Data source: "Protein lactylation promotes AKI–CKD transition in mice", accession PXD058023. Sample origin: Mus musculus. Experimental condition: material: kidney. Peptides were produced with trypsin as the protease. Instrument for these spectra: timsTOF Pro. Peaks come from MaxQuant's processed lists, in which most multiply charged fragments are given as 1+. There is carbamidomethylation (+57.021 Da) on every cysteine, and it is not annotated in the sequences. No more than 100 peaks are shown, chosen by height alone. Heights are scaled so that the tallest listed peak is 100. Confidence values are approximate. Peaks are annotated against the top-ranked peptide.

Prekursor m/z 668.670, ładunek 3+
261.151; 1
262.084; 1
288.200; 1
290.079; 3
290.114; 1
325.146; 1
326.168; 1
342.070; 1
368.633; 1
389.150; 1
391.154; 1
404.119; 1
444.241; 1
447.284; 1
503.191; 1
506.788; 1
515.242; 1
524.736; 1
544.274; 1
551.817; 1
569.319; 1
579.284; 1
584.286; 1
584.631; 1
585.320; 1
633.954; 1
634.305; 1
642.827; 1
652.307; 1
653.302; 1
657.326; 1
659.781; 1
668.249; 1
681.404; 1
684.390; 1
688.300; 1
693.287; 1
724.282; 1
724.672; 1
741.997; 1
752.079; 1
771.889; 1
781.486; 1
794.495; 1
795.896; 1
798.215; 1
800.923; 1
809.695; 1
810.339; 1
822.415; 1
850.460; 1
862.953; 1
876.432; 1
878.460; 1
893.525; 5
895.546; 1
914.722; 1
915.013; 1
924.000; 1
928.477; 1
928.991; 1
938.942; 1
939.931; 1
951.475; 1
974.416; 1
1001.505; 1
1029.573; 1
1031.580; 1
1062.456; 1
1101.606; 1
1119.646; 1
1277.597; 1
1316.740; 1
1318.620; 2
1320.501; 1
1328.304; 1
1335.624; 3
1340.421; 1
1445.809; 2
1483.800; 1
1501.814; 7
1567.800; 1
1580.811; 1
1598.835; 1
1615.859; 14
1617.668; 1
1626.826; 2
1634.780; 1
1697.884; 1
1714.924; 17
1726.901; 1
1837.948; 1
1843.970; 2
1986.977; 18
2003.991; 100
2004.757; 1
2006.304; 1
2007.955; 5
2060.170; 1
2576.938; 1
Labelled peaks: {"2003.991": "precursor", "1714.924": "y14", "1615.859": "y13", "1501.814": "y12", "893.525": "y7", "290.079": "b2", "1843.970": "y15", "1598.835": "y13-17", "389.150": "b3", "262.084": "a2", "503.191": "b4", "1483.800": "y12-18", "652.307": "b11-18^2", "288.200": "y2", "974.416": "b8", "506.788": "y8-18^2"}
ID: CEVNGEK(hib)AHPLFTFLR (tentative, 40%); or another sequence or form (tentative, 60%)